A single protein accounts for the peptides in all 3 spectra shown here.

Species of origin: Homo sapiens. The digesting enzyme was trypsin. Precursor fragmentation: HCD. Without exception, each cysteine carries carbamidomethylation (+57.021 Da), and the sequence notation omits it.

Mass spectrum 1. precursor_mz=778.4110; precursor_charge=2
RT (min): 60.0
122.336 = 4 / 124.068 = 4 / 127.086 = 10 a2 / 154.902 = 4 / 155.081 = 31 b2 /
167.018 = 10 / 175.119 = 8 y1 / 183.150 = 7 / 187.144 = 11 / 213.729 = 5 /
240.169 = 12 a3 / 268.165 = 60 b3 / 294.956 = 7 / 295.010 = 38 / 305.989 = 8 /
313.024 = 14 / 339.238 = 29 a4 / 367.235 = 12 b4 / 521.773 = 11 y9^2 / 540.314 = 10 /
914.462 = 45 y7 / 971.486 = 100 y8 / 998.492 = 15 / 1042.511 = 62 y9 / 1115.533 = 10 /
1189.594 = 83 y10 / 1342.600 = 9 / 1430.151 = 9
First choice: GPLVFAGPIFMNHR 99%

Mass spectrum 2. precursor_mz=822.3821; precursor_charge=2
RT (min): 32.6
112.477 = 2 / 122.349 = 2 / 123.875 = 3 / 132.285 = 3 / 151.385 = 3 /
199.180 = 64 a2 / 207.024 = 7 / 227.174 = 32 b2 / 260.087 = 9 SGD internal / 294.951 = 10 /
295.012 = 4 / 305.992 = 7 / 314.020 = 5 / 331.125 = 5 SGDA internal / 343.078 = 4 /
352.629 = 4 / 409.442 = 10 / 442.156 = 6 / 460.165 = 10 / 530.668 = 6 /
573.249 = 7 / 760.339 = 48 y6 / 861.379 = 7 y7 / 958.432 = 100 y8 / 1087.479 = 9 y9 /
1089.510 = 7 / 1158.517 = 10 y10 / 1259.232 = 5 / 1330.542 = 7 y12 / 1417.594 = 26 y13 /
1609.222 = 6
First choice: LISGDAEPTPEQ[Deamidated]EEK 99%

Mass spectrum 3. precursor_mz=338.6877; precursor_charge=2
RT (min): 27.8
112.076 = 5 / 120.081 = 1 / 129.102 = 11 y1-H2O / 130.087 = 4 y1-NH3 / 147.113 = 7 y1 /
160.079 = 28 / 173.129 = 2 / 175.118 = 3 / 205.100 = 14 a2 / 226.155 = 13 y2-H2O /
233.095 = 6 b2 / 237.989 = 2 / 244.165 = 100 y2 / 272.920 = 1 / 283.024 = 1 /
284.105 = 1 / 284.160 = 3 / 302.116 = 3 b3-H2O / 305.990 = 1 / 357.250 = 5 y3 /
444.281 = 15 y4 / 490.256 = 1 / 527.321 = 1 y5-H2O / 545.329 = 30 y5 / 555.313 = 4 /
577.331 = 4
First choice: MTSIPK 99%

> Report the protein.
E3 ubiquitin-protein ligase MYCBP2 (MYCBP2, O75592).